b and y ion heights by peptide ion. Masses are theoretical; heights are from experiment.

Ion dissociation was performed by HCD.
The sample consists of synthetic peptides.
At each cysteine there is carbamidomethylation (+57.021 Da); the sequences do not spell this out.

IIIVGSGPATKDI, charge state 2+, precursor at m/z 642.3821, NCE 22
- 132.102|0.03 <y1>
- 227.175|1.00 <b2>
- 247.129|0.10 <y2>
- 340.259|0.72 <b3>
- 375.224|0.14 <y3>
- 439.328|0.29 <b4>
- 472.756|0.05 <y10++>
- 476.271|0.11 <y4>
- 496.349|0.10 <b5>
- 529.298|0.53 <y11++>
- 576.835|0.29 <b12++>
- 583.381|0.08 <b6>
- 585.840|0.04 <y12++>
- 640.403|0.06 <b7>
- 644.361|0.18 <y6>
- 701.383|0.22 <y7>
- 788.415|0.20 <y8>
- 808.493|0.06 <b9>
- 845.436|0.97 <y9>
- 909.540|0.08 <b10>
- 944.505|0.71 <y10>
- 1037.635|0.07 <b11>
- 1057.589|0.87 <y11>
- 1152.662|0.08 <b12>
- 1170.673|0.05 <y12>

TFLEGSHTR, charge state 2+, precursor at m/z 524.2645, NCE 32
- 175.119|0.06 <y1>
- 249.123|0.68 <b2>
- 276.167|0.05 <y2>
- 279.143|0.03 <y5++>
- 343.664|0.04 <y6++>
- 362.207|0.10 <b3>
- 400.206|0.28 <y7++>
- 413.226|0.05 <y3>
- 473.741|0.10 <y8++>
- 491.250|0.02 <b4>
- 500.258|0.06 <y4>
- 557.279|0.58 <y5>
- 686.322|0.74 <y6>
- 799.406|1.00 <y7>
- 946.474|0.03 <y8>

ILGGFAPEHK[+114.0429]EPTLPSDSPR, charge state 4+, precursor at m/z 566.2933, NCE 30
- 175.119|0.04 <y1>
- 227.175|0.19 <b2>
- 272.172|0.02 <y2>
- 284.197|0.02 <b3>
- 329.661|0.66 <y6++>
- 359.204|0.13 <y3>
- 386.203|0.03 <y7++>
- 436.727|0.02 <y8++>
- 474.231|0.08 <y4>
- 485.254|0.05 <y9++>
- 561.263|0.24 <y5>
- 592.295|0.01 <y15+++>
- 647.333|0.03 <b11++>
- 658.315|1.00 <y6>
- 660.325|0.05 <y17+++>
- 679.333|0.04 <y18+++>
- 717.027|0.01 <y19+++>
- 739.373|0.04 <y12++>
- 746.383|0.06 <b13++>
- 771.400|0.08 <y7>
- 852.421|0.17 <y14++>
- 872.447|0.05 <y8>
- 887.940|0.06 <y15++>
- 952.481|0.02 <b17++>
- 961.474|0.01 <y16++>
- 969.500|0.09 <y9>
- 989.984|0.01 <y17++>
- 1018.495|0.04 <y18++>
- 1098.543|0.01 <y10>
- 1293.659|0.01 <b11>

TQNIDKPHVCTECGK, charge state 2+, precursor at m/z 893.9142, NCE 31
- 147.113|0.07 <y1>
- 204.134|0.08 <y2>
- 230.114|0.78 <b2>
- 344.156|0.60 <b3>
- 364.165|0.31 <y3>
- 457.241|0.17 <b4>
- 493.208|0.10 <y4>
- 572.267|0.12 <b5>
- 594.255|0.17 <y5>
- 608.284|0.06 <y10++>
- 647.814|0.06 <b11++>
- 722.340|0.06 <y12++>
- 754.286|0.39 <y6>
- 779.361|0.29 <y13++>
- 853.354|0.16 <y7>
- 934.474|0.09 <b8>
- 990.413|0.11 <y8>
- 1033.542|0.12 <b9>
- 1087.466|1.00 <y9>
- 1215.561|0.32 <y10>
- 1330.588|0.40 <y11>
- 1423.663|0.11 <b12>
- 1557.715|0.13 <y13>

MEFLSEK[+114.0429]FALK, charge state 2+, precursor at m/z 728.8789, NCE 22
- 147.113|0.22 <y1>
- 260.197|0.12 <y2>
- 261.090|0.51 <b2>
- 331.234|0.12 <y3>
- 408.159|0.57 <b3>
- 478.302|0.15 <y4>
- 521.243|0.24 <b4>
- 598.837|0.81 <y9++>
- 608.275|0.05 <b5>
- 663.359|0.12 <y10++>
- 737.317|0.05 <b6>
- 849.483|0.23 <y6>
- 936.515|1.00 <y7>
- 979.455|0.10 <b7>
- 1049.599|0.37 <y8>
- 1126.524|0.07 <b8>
- 1196.667|0.43 <y9>
- 1310.645|0.24 <b10>
- 1325.710|0.05 <y10>

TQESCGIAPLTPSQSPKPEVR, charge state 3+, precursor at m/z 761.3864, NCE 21
- 230.114|0.26 <b2>
- 274.187|0.05 <y2>
- 359.156|0.16 <b3>
- 446.188|0.07 <b4>
- 562.807|0.12 <y10++>
- 606.219|0.06 <b5>
- 613.330|0.06 <y11++>
- 663.240|0.03 <b6>
- 669.872|0.01 <y12++>
- 718.399|0.75 <y13++>
- 725.430|0.01 <y6>
- 753.917|1.00 <y14++>
- 776.324|0.18 <b7>
- 810.459|0.10 <y15++>
- 838.970|0.40 <y16++>
- 847.361|0.13 <b8>
- 918.985|0.19 <y17++>
- 962.501|0.29 <y18++>
- 1004.986|0.02 <b19++>
- 1027.023|0.34 <y19++>
- 1057.498|0.01 <b10>
- 1124.606|0.04 <y10>
- 1158.546|0.02 <b11>
- 1435.790|0.01 <y13>

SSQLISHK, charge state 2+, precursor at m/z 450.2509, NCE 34
- 147.113|0.57 <y1>
- 175.071|0.38 <b2>
- 284.172|0.51 <y2>
- 303.130|0.22 <b3>
- 371.204|1.00 <y3>
- 484.288|0.74 <y4>
- 597.372|0.90 <y5>
- 725.430|0.11 <y6>

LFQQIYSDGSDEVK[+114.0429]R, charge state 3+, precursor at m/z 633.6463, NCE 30
- 175.119|0.44 <y1>
- 261.160|0.46 <b2>
- 380.701|0.09 <y5++>
- 389.218|0.26 <b3>
- 417.257|0.59 <y2>
- 424.217|0.14 <y6++>
- 452.728|0.19 <y7++>
- 516.325|0.58 <y3>
- 517.277|0.55 <b4>
- 553.757|0.31 <y9++>
- 630.361|0.31 <b5>
- 635.289|0.65 <y10++>
- 645.368|0.53 <y4>
- 691.831|0.18 <y11++>
- 755.860|0.18 <y12++>
- 760.395|0.80 <y5>
- 819.890|0.14 <y13++>
- 847.427|0.42 <y6>
- 893.424|0.09 <y14++>
- 904.448|0.76 <y7>
- 1019.475|0.65 <y8>
- 1106.507|1.00 <y9>
- 1269.571|0.60 <y10>
- 1382.655|0.14 <y11>

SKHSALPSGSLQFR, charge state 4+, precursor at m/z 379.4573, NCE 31
- 175.119|0.28 <y1>
- 216.134|0.03 <b2>
- 225.627|0.01 <y3++>
- 256.135|0.03 <b5++>
- 282.169|0.02 <y4++>
- 312.677|0.15 <b6++>
- 318.166|0.01 <b10+++>
- 322.187|0.62 <y2>
- 353.193|0.02 <b3>
- 361.203|0.07 <b7++>
- 404.719|0.05 <b8++>
- 440.225|0.02 <b4>
- 446.238|0.02 <y8++>
- 450.246|1.00 <y3>
- 476.746|0.13 <b10++>
- 511.262|0.08 <b5>
- 563.330|0.18 <y4>
- 624.346|0.24 <b6>
- 650.362|0.04 <y5>
- 707.383|0.04 <y6>
- 794.416|0.05 <y7>
- 865.453|0.05 <b9>
- 952.485|0.03 <b10>

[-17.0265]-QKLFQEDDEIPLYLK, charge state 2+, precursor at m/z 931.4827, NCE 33
- 147.113|0.25 <y1>
- 240.134|0.33 <b2>
- 260.197|0.28 <y2>
- 353.218|0.35 <b3>
- 423.260|0.28 <y3>
- 500.287|0.21 <b4>
- 536.344|0.05 <y4>
- 628.345|0.06 <b5>
- 633.397|1.00 <y5>
- 746.481|0.09 <y6>
- 757.388|0.04 <b6>
- 872.415|0.06 <b7>
- 875.524|0.05 <y7>
- 987.442|0.07 <b8>
- 990.551|0.07 <y8>
- 1105.578|0.08 <y9>
- 1116.484|0.15 <b9>
- 1229.568|0.20 <b10>
- 1234.620|0.16 <y10>
- 1362.679|0.08 <y11>
- 1439.705|0.05 <b12>
- 1509.747|0.05 <y12>

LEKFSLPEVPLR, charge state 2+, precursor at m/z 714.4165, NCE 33
- 175.119|0.05 <y1>
- 243.134|0.07 <b2>
- 371.229|0.06 <b3>
- 385.256|0.12 <y3>
- 484.324|0.19 <y4>
- 518.297|0.19 <b4>
- 593.353|0.23 <y10++>
- 605.329|0.06 <b5>
- 613.367|0.03 <y5>
- 657.874|0.02 <y11++>
- 710.420|1.00 <y6>
- 718.413|0.09 <b6>
- 823.504|0.17 <y7>
- 910.536|0.57 <y8>
- 1057.604|0.49 <y9>
- 1185.699|0.07 <y10>

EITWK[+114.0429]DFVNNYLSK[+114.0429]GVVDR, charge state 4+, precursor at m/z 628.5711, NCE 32
- 175.119|0.30 <y1>
- 243.134|0.20 <b2>
- 290.146|0.20 <y2>
- 344.182|0.04 <b3>
- 389.214|0.46 <y3>
- 394.225|0.13 <y6++>
- 437.741|0.20 <y7++>
- 488.283|0.14 <y4>
- 494.283|0.14 <y8++>
- 530.261|0.12 <b4>
- 545.304|1.00 <y5>
- 575.814|0.10 <y9++>
- 632.836|0.14 <y10++>
- 661.341|0.06 <y15+++>
- 689.857|0.17 <y11++>
- 723.368|0.03 <y16+++>
- 739.392|0.07 <y12++>
- 757.050|0.05 <y17+++>
- 787.442|0.23 <y6>
- 874.474|0.93 <y7>
- 987.558|0.50 <y8>
- 991.508|0.07 <y15++>
- 1150.621|0.15 <y9>
- 1264.664|0.06 <y10>
- 1361.648|0.04 <b10>
- 1378.707|0.04 <y11>

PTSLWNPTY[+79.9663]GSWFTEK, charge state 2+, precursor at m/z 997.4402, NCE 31
- 147.113|0.13 <y1>
- 199.108|0.11 <b2>
- 286.140|0.32 <b3>
- 377.203|0.17 <y3>
- 399.224|0.35 <b4>
- 524.271|0.17 <y4>
- 585.303|0.18 <b5>
- 648.271|0.11 <y10++>
- 699.346|0.27 <b6>
- 710.351|0.13 <y5>
- 797.383|0.06 <y6>
- 854.404|0.19 <y7>
- 1097.434|0.06 <y8>
- 1198.482|0.05 <y9>
- 1295.534|1.00 <y10>
- 1409.577|0.26 <y11>
- 1595.657|0.10 <y12>